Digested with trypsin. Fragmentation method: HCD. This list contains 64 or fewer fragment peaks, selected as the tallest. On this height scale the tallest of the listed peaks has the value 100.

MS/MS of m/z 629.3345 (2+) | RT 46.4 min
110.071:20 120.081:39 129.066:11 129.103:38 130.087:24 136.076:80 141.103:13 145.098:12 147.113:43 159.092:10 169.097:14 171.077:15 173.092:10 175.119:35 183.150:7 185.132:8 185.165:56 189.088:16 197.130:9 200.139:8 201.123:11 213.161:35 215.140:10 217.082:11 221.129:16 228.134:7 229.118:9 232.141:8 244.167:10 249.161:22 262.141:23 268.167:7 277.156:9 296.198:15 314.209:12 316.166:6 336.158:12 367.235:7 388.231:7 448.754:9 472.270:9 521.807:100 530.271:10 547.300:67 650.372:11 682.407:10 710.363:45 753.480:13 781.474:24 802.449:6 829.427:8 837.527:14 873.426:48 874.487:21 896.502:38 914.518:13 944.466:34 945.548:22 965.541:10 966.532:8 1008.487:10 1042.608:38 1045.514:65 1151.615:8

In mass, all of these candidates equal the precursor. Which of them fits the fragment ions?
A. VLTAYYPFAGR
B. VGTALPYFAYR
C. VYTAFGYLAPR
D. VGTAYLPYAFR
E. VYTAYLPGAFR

Candidate A.

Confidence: 99%
Assigned peaks: F immonium 120.081; internal-AG 129.066; Y immonium 136.076; internal-TA-CO 145.098; internal-TA 173.092; y1 175.119; a2 185.165; internal-LT-H2O 197.130; b2 213.161; internal-LT 215.140; y2 232.141; b3-H2O 296.198; b3 314.209; internal-PFA 316.166; internal-TAY 336.158; b4-H2O 367.235; y5-NH3 530.271; y5 547.300; y6 710.363; y7 873.426; y8 944.466; y9 1045.514